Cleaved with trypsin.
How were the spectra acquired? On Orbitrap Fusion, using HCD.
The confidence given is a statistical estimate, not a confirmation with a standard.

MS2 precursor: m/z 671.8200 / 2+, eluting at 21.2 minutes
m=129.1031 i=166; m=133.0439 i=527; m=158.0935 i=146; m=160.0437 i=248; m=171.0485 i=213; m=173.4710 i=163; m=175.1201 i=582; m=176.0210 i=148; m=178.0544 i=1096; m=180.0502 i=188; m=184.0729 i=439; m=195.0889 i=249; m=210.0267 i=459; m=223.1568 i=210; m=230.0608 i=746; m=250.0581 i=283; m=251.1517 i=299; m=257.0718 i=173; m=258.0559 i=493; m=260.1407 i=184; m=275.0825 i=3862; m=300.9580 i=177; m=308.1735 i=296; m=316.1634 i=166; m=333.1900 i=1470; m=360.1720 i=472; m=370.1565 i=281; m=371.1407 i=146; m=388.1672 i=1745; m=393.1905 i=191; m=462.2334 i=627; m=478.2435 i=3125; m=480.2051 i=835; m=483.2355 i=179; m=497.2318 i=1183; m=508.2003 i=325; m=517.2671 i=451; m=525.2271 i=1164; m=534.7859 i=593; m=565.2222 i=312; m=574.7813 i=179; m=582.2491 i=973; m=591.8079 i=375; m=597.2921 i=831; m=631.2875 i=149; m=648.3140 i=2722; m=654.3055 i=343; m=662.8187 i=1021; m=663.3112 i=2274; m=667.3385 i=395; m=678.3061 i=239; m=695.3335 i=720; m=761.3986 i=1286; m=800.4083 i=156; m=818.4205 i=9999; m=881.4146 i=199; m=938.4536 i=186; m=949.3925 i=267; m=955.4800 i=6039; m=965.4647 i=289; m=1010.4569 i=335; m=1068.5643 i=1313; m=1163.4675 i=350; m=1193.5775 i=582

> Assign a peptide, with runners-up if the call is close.
C[+57.0215]NLHGIWEGTR (confident)

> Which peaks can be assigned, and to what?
{"y1": 175.12, "y3": 333.19, "y4": 462.23, "y5": 648.31, "y6": 761.40, "y7": 818.42, "y8": 955.48, "y8^2": 478.24, "y9": 1068.56, "y9^2": 534.79, "y10^2": 591.81, "b2": 275.08, "b3": 388.17, "b4": 525.23, "b5": 582.25, "b6": 695.33, "b7": 881.41, "b8": 1010.46, "y1-17": 158.09, "y3-17": 316.16, "y5-17": 631.29, "y7-18": 800.41, "y8-17": 938.45, "b2-18": 257.07, "b2-17": 258.06, "b3-18": 370.16, "b3-17": 371.14, "b4-17": 508.20, "b5-17": 565.22, "b6-17": 678.31, "a1": 133.04, "a3": 360.17, "a4": 497.23, "a6": 667.34, "prec-18^2": 662.82, "prec-17^2": 663.31, "int HG": 195.09, "int LH-28": 223.16, "int LH": 251.15, "int LHG": 308.17}

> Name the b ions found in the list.
b2, b3, b4, b5, b6, b7 and b8.